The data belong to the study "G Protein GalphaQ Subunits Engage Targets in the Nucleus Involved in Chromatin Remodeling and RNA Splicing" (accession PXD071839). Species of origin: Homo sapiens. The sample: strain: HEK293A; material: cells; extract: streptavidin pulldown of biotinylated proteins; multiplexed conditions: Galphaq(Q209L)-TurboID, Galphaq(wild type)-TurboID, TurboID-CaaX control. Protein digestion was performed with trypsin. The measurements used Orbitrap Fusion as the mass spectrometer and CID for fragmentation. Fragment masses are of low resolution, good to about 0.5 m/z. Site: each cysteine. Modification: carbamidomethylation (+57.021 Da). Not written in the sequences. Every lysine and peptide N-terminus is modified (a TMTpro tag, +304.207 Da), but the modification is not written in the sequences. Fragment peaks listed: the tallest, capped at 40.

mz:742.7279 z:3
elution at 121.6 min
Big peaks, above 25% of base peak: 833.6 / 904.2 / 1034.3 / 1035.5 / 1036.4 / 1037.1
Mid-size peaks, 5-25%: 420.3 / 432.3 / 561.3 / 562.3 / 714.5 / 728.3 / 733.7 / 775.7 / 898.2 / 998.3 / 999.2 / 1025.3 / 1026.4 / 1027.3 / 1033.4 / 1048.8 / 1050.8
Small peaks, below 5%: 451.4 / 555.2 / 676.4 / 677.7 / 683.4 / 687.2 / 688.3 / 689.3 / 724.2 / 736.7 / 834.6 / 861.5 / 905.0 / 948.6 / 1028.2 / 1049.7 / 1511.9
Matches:
  DYMFSGLKDETVGR [0.99]
Backbone bonds with an ion: 7 of 13
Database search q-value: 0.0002
From protein: Protein XRP2 (RP2, O75695)
Taxon: Homo sapiens
Stretches of unproven order: Y2-M3, S5-K8, T11-V12, G13-R14
Peak annotations:
b1	420.3
y4	432.3
y5	561.3
y5 13C	562.3
y6	676.4
y10²⁺	683.4
b3	714.5
b8²⁺	775.7
b9²⁺	833.6
b4	861.5
b10²⁺	898.2
y13²⁺	904.2
b12²⁺	998.3